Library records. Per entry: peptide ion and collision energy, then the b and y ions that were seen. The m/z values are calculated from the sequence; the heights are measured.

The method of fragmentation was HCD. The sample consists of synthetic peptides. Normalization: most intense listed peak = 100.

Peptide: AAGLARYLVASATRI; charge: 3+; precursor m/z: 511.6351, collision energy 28
132.102 1 y1
143.081 19 b2
200.103 7 b3
230.648 1 y4^2+
270.666 1 b6^2+
274.164 3 y5^2+
288.203 1 y2
309.682 4 y6^2+
313.187 3 b4
352.198 4 b7^2+
359.216 6 y7^2+
384.224 1 b5
389.251 10 y3
408.740 12 b8^2+
458.274 7 b9^2+
460.288 17 y4
493.793 1 b10^2+
537.309 1 b11^2+
540.325 3 b6
547.320 43 y5
575.341 4 y10^2+
610.859 31 y11^2+
618.357 54 y6
667.401 7 y12^2+
695.912 100 y13^2+
701.402 1 b14^2+
703.389 9 b7
717.425 14 y7
731.430 15 y14^2+
816.473 20 b8
830.509 1 y8
915.541 10 b9
986.578 2 b10
993.573 1 y9

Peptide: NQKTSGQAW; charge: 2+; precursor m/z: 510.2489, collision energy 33
205.097 100 y1
243.109 24 b2
276.134 39 y2
308.656 1 b6^2+
371.204 3 b3
389.198 1 y7^2+
404.193 1 y3
472.251 6 b4
559.283 2 b5
616.305 4 b6
649.294 4 y6
744.363 8 b7
777.389 21 y7
815.401 5 b8

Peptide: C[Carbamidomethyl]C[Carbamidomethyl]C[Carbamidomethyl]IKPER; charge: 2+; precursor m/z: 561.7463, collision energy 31
175.119 45 y1
321.069 31 b2
401.214 100 y3
401.716 11 y6^2+
481.099 37 b3
481.731 26 y7^2+
529.309 47 y4
642.393 29 y5
802.424 73 y6
948.374 8 b7
962.455 10 y7